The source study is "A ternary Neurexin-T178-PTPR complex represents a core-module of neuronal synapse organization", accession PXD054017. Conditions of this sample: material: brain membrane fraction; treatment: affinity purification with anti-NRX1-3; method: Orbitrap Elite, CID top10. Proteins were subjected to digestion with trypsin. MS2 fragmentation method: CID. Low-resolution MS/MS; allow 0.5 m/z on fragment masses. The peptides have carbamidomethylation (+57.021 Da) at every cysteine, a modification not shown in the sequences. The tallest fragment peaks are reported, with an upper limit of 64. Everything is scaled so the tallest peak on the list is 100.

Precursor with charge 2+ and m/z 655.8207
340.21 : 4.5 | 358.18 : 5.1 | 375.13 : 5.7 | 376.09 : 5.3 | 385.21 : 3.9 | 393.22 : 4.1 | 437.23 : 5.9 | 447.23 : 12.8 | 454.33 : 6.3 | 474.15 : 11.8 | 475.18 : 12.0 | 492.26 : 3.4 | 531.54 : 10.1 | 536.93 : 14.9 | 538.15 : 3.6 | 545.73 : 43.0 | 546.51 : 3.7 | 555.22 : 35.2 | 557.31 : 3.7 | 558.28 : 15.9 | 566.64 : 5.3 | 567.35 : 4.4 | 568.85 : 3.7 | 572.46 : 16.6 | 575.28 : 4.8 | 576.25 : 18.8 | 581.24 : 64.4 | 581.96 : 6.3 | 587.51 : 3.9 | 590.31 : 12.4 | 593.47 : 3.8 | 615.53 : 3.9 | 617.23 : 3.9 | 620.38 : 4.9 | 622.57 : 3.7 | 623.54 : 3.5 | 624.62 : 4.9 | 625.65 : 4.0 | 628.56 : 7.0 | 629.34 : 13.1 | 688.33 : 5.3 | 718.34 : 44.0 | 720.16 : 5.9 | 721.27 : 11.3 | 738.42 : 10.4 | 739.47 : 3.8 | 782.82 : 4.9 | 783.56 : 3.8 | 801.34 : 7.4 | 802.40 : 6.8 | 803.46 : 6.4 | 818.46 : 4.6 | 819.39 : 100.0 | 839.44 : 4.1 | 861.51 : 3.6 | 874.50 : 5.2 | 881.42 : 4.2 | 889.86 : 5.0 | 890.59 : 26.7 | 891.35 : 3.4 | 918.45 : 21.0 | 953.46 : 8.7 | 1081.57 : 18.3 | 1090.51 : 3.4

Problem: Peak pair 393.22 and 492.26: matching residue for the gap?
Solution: The interval measures 99.04 and matches valine (V), residue mass 99.07.

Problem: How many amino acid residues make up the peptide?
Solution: It contains 11 residues.

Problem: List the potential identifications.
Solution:
1. QTYVTYTNHAI (firm)

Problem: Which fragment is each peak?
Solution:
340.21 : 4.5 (y_3) | 358.18 : 5.1 (unknown) | 375.13 : 5.7 (b_3-H2O) | 376.09 : 5.3 (unknown) | 385.21 : 3.9 (unknown) | 393.22 : 4.1 (b_3) | 437.23 : 5.9 (y_4-NH3) | 447.23 : 12.8 (unknown) | 454.33 : 6.3 (y_4) | 474.15 : 11.8 (b_4-H2O) | 475.18 : 12.0 (b_4-NH3) | 492.26 : 3.4 (b_4) | 531.54 : 10.1 (unknown) | 536.93 : 14.9 (unknown) | 538.15 : 3.6 (unknown) | 545.73 : 43.0 (b_9-H2O++) | 546.51 : 3.7 (unknown) | 555.22 : 35.2 (y_5) | 557.31 : 3.7 (unknown) | 558.28 : 15.9 (unknown) | 566.64 : 5.3 (unknown) | 567.35 : 4.4 (unknown) | 568.85 : 3.7 (unknown) | 572.46 : 16.6 (unknown) | 575.28 : 4.8 (b_5-H2O) | 576.25 : 18.8 (b_5-NH3) | 581.24 : 64.4 (b_10-H2O++) | 581.96 : 6.3 (unknown) | 587.51 : 3.9 (unknown) | 590.31 : 12.4 (b_10++) | 593.47 : 3.8 (unknown) | 615.53 : 3.9 (unknown) | 617.23 : 3.9 (unknown) | 620.38 : 4.9 (unknown) | 622.57 : 3.7 (unknown) | 623.54 : 3.5 (unknown) | 624.62 : 4.9 (unknown) | 625.65 : 4.0 (unknown) | 628.56 : 7.0 (unknown) | 629.34 : 13.1 (unknown) | 688.33 : 5.3 (unknown) | 718.34 : 44.0 (y_6) | 720.16 : 5.9 (unknown) | 721.27 : 11.3 (unknown) | 738.42 : 10.4 (b_6-H2O) | 739.47 : 3.8 (b_6-H2O M+1) | 782.82 : 4.9 (unknown) | 783.56 : 3.8 (unknown) | 801.34 : 7.4 (y_7-H2O) | 802.40 : 6.8 (unknown) | 803.46 : 6.4 (unknown) | 818.46 : 4.6 (unknown) | 819.39 : 100.0 (y_7) | 839.44 : 4.1 (b_7-H2O) | 861.51 : 3.6 (unknown) | 874.50 : 5.2 (unknown) | 881.42 : 4.2 (unknown) | 889.86 : 5.0 (unknown) | 890.59 : 26.7 (unknown) | 891.35 : 3.4 (unknown) | 918.45 : 21.0 (y_8) | 953.46 : 8.7 (b_8-H2O) | 1081.57 : 18.3 (y_9) | 1090.51 : 3.4 (b_9-H2O)